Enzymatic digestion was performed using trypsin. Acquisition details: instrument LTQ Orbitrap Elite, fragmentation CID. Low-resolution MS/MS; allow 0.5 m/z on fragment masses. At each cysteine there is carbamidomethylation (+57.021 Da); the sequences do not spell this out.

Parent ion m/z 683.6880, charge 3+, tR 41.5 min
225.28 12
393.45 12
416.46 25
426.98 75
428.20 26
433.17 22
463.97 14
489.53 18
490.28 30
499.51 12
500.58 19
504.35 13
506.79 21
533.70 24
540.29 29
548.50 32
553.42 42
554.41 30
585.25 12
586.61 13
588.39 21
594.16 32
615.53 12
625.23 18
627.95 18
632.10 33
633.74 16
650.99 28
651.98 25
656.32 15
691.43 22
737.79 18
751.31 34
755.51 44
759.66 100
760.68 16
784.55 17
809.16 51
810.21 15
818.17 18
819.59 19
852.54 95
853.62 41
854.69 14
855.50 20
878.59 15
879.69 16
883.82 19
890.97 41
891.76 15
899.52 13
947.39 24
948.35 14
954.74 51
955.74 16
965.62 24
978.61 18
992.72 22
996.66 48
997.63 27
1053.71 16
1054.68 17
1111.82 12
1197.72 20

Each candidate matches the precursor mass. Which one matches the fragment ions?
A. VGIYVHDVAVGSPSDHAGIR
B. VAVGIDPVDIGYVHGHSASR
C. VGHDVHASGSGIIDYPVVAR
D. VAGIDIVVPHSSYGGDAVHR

Choose A, VGIYVHDVAVGSPSDHAGIR. A count of matched b and y ions gives 18 for A, 3 for B, 5 for C and 5 for D.

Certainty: firm
Fragment matches:
759.66 → y15²⁺
852.54 → y8
426.98 → y8²⁺
809.16 → y16²⁺
954.74 → b9
996.66 → y10
755.51 → y7
553.42 → y5
853.62 → y8+i
632.10 → y18³⁺
548.50 → y11²⁺
594.16 → y17³⁺
997.63 → y10+i
416.46 → y4
947.39 → y18²⁺
1197.72 → b12
978.61 → y10-H2O
784.55 → b7
955.74 → b9+i
633.74 → y13²⁺
1053.71 → b10